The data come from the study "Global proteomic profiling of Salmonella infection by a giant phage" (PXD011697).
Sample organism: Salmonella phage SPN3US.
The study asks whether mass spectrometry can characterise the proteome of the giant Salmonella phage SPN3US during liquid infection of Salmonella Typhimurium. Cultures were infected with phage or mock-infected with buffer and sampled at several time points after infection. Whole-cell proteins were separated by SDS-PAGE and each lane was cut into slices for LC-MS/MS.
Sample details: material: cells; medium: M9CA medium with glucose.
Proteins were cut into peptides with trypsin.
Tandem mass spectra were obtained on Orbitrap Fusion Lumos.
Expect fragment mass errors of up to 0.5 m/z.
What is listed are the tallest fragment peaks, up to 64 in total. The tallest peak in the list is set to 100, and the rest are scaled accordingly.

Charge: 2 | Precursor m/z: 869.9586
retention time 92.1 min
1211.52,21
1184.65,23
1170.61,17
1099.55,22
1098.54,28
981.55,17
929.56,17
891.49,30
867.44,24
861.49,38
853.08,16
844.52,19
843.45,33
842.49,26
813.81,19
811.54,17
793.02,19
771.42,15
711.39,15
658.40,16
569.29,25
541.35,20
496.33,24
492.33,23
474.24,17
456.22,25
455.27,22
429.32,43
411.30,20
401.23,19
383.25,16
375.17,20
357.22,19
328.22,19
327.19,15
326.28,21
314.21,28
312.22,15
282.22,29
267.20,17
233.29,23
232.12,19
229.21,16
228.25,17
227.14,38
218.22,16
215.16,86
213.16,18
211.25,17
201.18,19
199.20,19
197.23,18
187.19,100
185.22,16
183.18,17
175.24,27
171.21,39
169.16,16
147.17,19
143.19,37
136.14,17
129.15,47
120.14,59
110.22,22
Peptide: TIVDVLDATTTLYDAK (0.99)
Elemental formula: C77H127N17O28; Theoretical neutral mass: 1737.9036 Da; Error: -0.6 ppm; Bonds covered: 10 of 15; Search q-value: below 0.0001; Observed mass: 1737.903 Da; Order not fixed by the main ion series: T1-I2, A8-T9, T10-L12, Y13-D14
Peak assignments:
147.17  y1
218.22  y2
496.33  y4
811.54  y7
492.33  y9^2
1098.54  y10
1211.52  y11
215.16  b2
314.21  b3
429.32  b4
129.15  y1-H2O
201.18  y2-NH3
197.23  b2-H2O
411.30  b4-H2O
187.19  a2
401.23  a4
136.14  imm(Y)
1099.55  y10 iso1